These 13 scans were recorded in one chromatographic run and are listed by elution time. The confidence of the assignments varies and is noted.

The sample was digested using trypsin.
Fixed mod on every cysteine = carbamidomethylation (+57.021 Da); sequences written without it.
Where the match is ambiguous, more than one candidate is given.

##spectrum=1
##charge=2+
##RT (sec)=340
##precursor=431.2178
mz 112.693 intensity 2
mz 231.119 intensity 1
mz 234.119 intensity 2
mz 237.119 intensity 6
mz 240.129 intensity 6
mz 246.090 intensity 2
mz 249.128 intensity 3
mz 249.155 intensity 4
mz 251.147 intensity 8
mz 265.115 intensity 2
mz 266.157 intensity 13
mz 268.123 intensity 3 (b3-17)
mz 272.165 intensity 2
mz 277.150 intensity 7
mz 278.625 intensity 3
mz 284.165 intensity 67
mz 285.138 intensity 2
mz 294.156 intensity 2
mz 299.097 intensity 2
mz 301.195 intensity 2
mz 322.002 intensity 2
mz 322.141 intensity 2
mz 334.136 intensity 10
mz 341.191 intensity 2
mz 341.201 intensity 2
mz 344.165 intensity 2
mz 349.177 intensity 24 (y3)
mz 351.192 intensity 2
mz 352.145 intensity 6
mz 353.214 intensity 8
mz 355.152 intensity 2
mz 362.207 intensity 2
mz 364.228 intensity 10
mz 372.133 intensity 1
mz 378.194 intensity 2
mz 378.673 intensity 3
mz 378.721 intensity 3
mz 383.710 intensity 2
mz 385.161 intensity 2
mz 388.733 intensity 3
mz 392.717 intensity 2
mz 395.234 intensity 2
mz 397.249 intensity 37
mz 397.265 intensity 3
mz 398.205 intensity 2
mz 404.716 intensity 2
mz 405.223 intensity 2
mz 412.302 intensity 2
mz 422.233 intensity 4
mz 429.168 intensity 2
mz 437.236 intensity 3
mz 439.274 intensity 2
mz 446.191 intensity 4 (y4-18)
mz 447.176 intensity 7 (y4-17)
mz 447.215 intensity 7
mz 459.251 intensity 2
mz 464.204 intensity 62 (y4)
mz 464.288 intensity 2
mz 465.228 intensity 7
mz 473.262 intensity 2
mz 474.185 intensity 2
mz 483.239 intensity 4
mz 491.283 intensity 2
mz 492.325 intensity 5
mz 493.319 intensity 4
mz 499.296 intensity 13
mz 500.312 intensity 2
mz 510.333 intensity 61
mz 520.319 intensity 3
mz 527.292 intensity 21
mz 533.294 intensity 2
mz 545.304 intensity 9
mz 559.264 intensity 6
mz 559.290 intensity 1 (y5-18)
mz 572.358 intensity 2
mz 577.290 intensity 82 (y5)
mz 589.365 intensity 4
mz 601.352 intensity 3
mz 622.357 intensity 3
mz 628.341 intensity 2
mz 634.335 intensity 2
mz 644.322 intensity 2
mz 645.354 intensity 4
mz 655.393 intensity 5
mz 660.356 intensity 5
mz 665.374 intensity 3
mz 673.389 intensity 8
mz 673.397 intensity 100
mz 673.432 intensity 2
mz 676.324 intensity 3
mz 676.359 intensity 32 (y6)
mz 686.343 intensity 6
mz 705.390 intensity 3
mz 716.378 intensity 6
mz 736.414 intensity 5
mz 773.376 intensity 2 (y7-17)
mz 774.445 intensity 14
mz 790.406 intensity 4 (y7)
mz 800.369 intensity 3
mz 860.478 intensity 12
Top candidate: ANVLDSSR [75%]
Probably co-isolated: STYLIHK, charge 2, m/z 431.24; its peaks: b3 352.15, y3 397.25, b4 465.23, y4 510.33, y5 673.40, y6 774.45

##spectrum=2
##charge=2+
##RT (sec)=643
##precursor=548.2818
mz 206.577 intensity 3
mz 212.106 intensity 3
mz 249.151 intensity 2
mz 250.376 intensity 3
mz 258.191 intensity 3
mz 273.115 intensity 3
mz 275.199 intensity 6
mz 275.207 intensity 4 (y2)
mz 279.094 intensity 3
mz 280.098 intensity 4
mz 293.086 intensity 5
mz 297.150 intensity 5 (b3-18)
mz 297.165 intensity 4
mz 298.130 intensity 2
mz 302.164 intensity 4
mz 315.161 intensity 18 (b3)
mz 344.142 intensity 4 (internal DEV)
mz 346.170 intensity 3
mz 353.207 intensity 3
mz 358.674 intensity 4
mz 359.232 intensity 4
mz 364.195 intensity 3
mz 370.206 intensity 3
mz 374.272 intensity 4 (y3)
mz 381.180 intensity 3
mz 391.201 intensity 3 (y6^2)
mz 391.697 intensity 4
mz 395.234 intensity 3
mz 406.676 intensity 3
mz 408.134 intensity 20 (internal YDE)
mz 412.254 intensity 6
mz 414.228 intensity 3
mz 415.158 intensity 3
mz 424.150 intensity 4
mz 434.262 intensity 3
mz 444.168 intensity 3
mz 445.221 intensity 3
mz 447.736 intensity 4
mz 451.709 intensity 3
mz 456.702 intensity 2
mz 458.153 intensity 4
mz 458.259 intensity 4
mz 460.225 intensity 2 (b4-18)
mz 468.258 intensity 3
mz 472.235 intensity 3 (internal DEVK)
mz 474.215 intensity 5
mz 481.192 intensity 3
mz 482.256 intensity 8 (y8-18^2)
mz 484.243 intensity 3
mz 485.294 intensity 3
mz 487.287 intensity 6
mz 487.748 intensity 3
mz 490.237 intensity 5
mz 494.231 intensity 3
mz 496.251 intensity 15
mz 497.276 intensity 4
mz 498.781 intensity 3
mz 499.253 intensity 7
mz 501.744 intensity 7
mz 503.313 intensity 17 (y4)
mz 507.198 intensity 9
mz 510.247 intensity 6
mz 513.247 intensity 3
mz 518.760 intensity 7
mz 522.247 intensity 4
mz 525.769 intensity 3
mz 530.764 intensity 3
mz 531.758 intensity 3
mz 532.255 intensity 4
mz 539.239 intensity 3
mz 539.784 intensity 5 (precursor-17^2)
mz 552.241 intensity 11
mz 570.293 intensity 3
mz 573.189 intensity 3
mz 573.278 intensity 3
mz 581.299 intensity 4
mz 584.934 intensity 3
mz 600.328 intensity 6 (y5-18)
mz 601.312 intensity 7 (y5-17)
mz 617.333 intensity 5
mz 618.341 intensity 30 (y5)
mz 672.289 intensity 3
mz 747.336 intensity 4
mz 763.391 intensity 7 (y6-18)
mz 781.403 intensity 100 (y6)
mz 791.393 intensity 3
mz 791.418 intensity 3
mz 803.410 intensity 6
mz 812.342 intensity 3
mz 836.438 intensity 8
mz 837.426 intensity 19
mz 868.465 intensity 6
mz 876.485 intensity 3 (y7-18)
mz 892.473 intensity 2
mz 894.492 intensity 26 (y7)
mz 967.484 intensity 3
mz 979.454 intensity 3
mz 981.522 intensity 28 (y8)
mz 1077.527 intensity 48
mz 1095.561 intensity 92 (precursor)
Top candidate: NSLYDEVKK [98%]
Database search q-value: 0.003

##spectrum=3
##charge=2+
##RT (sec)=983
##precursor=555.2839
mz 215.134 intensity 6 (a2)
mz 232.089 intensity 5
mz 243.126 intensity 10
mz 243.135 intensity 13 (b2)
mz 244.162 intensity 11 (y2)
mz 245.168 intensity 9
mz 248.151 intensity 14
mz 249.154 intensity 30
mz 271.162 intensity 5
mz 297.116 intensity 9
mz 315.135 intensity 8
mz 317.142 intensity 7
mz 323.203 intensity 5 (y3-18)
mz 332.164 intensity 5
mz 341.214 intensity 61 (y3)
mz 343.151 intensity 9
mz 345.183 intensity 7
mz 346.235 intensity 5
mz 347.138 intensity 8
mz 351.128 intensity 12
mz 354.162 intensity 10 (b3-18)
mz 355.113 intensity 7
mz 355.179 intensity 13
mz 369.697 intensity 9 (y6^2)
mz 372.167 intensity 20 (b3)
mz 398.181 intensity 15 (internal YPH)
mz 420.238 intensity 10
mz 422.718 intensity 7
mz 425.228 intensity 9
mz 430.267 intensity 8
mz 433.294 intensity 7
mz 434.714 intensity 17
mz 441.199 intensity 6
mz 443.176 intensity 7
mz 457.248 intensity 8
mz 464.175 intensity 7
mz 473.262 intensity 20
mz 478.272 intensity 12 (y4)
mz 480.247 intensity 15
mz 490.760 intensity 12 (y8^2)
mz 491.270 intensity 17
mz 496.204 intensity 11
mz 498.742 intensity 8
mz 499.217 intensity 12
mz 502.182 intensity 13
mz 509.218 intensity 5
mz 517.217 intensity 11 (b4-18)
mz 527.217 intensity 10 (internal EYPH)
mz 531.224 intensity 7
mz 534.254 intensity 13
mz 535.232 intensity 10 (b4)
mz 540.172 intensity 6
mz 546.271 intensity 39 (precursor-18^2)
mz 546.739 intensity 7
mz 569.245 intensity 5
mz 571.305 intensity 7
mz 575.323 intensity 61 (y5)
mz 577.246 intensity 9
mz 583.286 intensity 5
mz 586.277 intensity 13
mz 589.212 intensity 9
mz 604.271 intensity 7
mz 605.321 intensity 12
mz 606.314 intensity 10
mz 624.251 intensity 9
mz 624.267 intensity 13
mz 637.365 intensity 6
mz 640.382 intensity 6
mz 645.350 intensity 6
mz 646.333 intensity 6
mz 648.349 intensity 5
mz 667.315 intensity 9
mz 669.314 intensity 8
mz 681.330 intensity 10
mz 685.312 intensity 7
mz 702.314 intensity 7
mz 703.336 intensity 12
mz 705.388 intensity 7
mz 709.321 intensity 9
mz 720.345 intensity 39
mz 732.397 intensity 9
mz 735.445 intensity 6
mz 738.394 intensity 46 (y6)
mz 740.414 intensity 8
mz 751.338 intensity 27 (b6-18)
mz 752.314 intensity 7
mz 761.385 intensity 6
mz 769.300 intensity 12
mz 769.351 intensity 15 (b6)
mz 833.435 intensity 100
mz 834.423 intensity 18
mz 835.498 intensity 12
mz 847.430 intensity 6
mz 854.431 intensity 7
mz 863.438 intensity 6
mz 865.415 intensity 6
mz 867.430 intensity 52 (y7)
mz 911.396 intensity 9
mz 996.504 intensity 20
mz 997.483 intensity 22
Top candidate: ELEYPHPPK [98%]
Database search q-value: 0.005

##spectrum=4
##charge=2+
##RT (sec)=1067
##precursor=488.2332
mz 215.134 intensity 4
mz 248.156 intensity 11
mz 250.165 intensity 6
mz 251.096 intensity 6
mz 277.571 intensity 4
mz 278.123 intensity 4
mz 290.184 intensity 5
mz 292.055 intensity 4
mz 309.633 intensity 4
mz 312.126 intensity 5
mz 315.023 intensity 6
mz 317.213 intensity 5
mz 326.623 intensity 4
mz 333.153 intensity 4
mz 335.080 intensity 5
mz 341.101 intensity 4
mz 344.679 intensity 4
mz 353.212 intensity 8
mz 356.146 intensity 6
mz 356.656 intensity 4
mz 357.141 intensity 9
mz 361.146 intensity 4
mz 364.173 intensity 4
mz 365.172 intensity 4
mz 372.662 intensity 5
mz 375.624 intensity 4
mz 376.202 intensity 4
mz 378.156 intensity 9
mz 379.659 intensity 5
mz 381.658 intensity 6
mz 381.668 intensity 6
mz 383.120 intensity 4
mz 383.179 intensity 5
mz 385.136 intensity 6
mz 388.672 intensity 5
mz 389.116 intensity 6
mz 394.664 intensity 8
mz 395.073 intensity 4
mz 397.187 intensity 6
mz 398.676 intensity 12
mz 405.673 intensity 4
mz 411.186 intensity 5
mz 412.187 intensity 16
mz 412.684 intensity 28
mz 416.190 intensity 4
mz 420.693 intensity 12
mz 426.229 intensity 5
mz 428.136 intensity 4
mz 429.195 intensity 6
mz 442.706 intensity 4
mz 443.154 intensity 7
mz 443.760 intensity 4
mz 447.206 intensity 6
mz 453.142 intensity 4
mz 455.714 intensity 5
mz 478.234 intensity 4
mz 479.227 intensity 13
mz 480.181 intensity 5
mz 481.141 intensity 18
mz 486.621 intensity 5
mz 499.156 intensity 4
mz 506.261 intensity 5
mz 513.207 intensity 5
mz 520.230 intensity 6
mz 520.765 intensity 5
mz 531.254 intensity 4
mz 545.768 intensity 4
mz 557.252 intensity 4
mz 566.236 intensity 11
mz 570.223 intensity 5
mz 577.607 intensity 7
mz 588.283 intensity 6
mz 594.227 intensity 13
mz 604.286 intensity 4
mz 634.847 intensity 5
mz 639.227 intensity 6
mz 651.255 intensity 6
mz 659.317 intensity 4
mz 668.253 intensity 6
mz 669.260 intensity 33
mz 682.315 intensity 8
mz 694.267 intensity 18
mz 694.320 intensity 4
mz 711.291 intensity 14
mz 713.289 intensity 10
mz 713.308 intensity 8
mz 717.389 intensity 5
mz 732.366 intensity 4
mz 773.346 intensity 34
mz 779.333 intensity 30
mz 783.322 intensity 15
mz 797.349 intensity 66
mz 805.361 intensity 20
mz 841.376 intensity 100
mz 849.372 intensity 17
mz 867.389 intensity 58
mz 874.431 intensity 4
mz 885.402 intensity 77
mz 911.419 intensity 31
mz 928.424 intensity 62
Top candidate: no confident match

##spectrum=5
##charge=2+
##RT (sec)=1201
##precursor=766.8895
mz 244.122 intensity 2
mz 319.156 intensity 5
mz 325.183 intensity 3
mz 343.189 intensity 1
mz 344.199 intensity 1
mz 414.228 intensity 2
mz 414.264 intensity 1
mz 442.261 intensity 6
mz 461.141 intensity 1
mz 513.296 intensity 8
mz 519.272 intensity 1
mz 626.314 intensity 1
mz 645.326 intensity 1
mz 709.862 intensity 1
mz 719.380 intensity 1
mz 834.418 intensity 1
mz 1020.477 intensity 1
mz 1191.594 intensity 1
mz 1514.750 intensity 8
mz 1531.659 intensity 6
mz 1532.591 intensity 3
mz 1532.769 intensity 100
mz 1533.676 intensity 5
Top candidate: no peptide assigned

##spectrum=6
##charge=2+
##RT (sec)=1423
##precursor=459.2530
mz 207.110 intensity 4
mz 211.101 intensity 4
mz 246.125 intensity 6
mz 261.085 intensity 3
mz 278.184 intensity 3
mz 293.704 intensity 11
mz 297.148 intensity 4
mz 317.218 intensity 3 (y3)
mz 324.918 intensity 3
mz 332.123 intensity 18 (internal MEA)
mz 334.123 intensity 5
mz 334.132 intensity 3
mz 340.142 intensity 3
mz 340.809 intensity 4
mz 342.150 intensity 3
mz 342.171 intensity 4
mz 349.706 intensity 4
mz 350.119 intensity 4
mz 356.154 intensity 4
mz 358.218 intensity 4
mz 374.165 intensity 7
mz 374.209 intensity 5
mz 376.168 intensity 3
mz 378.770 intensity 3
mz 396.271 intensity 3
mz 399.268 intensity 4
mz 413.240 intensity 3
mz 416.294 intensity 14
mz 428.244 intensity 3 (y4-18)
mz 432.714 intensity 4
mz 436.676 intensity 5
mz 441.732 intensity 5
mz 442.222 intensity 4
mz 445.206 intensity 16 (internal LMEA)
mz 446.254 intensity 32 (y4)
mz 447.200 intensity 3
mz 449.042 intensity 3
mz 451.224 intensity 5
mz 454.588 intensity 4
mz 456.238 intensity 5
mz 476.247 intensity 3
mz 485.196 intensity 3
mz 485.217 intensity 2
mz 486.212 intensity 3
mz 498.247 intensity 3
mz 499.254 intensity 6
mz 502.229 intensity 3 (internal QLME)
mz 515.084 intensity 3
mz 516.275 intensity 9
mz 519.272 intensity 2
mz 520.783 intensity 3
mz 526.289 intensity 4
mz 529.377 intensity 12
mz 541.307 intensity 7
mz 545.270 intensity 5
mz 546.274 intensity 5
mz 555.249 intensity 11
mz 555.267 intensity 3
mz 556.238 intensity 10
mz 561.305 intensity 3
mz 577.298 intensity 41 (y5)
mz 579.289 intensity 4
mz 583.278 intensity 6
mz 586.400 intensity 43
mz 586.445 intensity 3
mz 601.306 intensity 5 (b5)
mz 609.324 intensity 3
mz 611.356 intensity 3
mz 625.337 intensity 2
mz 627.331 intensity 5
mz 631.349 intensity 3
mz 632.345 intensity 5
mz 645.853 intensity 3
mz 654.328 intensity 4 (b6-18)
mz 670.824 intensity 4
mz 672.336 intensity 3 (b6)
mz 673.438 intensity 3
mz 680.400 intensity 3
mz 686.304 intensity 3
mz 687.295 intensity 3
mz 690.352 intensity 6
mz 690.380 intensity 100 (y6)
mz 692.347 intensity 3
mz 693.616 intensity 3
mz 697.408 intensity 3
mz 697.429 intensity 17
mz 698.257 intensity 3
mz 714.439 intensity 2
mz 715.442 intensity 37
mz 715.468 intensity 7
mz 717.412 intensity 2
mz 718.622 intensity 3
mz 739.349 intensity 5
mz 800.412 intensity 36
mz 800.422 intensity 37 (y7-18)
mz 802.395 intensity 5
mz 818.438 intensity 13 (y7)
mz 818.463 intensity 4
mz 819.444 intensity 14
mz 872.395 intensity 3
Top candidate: VQLMEAVK [80%]

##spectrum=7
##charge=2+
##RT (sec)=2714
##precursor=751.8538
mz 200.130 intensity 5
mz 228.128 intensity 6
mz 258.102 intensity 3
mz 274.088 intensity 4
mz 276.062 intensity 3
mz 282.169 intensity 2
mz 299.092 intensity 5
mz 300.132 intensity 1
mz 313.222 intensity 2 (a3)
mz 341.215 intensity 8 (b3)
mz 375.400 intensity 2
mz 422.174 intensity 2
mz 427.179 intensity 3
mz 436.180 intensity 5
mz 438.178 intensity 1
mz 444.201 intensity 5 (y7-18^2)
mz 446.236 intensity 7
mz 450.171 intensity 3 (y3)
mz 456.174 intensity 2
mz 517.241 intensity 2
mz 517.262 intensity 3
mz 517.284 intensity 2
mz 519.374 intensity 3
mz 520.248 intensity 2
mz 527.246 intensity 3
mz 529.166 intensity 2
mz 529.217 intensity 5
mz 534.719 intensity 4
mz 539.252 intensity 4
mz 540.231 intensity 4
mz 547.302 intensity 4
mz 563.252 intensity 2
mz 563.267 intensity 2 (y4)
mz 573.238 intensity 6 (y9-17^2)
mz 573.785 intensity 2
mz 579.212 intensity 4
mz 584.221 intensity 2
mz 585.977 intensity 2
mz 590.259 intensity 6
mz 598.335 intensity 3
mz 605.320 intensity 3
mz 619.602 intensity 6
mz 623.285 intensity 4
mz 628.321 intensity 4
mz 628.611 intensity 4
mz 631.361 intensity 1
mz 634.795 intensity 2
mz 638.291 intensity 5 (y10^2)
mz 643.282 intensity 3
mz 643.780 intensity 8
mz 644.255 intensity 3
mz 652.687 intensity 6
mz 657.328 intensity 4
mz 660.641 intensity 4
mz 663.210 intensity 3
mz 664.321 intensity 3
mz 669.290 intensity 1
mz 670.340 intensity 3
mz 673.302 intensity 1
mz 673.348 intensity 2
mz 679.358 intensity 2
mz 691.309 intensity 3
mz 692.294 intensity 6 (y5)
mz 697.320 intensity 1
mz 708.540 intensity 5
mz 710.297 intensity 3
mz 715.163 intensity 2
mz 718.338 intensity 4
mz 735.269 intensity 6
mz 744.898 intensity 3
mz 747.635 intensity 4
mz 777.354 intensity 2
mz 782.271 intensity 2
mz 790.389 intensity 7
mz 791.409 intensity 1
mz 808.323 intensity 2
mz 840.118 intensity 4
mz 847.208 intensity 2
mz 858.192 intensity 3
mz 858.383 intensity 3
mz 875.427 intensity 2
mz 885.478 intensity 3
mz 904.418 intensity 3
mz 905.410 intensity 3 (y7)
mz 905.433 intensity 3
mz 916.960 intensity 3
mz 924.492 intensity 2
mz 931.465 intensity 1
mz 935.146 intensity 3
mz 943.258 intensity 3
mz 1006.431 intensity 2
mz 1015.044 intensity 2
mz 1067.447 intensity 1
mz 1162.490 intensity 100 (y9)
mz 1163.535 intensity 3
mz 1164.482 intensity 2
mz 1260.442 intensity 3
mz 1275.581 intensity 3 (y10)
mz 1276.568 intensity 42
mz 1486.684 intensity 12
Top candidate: NILPCNVEICDR [55%]

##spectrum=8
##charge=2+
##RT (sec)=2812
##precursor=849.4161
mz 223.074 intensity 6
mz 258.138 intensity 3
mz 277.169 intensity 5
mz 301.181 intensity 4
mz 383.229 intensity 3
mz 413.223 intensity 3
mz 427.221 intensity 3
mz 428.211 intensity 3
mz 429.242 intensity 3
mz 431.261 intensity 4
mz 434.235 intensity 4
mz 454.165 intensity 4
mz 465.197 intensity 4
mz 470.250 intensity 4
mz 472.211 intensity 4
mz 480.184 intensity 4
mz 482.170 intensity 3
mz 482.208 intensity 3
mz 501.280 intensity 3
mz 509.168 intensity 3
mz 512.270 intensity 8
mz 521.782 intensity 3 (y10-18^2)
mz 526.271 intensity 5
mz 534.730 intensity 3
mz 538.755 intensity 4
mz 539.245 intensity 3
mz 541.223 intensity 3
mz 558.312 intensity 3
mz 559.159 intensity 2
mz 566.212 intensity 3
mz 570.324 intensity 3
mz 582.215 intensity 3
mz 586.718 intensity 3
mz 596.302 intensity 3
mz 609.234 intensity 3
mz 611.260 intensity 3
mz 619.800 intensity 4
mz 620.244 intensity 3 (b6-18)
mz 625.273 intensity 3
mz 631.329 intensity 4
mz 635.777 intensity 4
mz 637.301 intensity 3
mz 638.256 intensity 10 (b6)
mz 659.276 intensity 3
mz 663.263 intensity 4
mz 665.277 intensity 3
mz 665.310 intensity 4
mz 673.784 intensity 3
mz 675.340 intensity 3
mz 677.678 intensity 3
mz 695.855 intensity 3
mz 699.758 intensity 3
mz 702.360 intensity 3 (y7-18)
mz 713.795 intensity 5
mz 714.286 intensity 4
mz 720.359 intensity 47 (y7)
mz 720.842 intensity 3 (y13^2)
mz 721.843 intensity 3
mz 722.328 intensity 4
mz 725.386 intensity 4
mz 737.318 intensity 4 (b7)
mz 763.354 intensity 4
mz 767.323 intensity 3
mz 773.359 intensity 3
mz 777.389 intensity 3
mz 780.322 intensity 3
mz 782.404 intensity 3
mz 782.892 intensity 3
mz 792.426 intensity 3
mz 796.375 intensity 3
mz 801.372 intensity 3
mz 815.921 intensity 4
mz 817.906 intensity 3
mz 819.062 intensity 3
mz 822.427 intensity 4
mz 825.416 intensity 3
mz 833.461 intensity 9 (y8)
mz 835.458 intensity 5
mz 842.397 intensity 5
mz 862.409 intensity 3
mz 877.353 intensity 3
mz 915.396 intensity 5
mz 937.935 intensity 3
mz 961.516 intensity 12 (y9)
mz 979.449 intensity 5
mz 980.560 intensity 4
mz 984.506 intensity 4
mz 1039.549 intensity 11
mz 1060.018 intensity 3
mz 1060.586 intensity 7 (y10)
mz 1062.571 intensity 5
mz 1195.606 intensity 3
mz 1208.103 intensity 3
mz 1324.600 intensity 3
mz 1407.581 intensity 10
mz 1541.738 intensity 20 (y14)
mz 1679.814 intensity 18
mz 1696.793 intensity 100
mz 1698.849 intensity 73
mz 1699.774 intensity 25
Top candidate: GVTCGYVQLGGCIVSK [65%]

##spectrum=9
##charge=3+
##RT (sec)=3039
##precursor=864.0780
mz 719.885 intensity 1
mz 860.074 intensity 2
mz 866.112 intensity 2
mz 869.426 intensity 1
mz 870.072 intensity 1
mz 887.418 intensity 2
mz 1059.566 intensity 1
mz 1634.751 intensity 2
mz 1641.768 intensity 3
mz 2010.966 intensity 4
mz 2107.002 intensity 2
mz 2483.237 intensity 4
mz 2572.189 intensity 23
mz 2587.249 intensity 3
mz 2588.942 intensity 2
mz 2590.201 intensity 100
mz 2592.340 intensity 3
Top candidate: unidentified

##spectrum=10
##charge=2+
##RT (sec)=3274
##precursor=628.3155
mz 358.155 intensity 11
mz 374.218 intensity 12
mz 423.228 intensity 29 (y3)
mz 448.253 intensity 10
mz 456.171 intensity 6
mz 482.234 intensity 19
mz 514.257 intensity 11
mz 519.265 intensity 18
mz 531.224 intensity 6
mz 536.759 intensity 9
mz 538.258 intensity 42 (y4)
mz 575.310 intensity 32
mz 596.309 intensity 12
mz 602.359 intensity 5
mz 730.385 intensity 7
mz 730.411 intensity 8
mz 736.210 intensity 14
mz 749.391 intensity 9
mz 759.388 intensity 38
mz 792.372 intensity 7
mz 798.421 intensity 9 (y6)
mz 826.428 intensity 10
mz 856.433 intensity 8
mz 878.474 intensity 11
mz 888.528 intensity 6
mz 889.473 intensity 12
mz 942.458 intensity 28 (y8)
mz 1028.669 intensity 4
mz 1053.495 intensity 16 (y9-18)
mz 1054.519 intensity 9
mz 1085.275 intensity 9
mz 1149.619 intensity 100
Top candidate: ALESGFIDTFR [80%]

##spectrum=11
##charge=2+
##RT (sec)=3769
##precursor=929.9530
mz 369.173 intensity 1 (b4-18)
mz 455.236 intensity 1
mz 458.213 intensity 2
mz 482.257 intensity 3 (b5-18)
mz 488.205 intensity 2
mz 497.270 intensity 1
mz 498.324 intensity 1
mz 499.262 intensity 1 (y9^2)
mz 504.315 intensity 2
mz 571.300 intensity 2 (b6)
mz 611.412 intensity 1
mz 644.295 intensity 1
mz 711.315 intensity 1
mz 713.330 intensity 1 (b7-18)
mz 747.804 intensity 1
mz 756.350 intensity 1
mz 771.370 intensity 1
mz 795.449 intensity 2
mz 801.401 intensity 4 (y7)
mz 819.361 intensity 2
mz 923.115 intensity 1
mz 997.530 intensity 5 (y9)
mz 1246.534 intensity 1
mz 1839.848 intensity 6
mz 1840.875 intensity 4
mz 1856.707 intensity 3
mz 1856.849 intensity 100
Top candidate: ADVTIACMPVPIEEASR [60%]

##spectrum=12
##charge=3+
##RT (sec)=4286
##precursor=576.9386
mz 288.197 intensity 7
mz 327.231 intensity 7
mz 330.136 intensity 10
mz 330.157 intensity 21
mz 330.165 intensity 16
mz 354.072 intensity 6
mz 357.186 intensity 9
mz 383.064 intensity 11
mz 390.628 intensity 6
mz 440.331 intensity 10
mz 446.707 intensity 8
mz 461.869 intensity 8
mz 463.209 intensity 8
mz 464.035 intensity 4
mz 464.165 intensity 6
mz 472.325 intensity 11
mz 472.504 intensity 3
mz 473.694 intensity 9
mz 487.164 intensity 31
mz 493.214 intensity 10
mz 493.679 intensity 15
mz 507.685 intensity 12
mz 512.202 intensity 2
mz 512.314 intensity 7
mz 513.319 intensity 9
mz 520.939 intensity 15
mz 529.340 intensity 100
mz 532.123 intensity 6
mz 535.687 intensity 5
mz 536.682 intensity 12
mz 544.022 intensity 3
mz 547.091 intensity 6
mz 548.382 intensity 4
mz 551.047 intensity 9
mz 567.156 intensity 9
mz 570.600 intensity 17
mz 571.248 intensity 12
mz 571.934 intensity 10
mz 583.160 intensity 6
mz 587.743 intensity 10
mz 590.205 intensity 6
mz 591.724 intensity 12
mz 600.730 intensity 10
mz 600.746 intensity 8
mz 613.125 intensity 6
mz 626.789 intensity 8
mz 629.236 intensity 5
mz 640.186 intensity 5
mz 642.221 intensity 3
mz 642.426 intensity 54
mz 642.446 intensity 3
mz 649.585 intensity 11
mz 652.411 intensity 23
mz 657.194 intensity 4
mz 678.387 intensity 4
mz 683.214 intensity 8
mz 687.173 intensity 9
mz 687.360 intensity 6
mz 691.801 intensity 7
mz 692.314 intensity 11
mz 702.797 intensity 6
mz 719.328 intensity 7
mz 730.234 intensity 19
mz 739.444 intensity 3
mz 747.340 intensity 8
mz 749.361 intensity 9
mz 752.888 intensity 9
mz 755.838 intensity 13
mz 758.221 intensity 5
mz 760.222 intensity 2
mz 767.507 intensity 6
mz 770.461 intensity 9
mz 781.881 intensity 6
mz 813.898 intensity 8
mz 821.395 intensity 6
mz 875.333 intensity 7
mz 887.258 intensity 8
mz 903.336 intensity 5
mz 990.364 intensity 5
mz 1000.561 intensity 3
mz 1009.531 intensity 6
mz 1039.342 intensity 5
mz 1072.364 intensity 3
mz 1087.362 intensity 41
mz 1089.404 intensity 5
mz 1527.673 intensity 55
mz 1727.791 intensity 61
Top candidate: unassigned

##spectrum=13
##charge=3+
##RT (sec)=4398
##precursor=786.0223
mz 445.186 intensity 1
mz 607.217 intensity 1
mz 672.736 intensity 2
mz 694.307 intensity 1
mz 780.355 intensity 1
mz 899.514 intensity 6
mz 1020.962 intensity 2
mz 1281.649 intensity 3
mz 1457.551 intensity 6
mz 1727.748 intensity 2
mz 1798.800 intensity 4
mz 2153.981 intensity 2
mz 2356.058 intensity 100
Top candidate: no confident match